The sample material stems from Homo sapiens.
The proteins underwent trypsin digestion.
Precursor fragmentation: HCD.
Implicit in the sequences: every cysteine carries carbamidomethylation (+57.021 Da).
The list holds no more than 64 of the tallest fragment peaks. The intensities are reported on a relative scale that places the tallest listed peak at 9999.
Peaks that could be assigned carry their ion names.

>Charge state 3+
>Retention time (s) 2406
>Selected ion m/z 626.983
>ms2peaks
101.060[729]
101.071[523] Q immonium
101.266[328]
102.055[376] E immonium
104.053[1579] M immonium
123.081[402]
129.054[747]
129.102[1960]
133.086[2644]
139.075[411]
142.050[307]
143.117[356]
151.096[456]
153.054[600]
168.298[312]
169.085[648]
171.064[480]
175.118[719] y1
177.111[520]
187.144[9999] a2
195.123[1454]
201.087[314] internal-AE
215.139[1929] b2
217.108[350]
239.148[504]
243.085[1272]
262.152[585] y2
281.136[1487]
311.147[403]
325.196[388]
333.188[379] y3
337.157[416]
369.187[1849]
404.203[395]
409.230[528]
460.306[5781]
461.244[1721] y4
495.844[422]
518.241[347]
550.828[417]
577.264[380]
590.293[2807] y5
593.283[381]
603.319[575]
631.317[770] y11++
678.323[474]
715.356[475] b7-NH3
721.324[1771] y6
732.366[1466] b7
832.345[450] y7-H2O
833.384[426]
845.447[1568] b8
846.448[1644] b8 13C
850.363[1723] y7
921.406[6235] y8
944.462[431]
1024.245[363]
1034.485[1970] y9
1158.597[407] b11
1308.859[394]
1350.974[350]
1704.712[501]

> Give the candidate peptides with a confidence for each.
TISGMKNIIAEMEQASR - 0.99

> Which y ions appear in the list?
y1, y2, y3, y4, y5, y6, y7, y8, y9 and y11.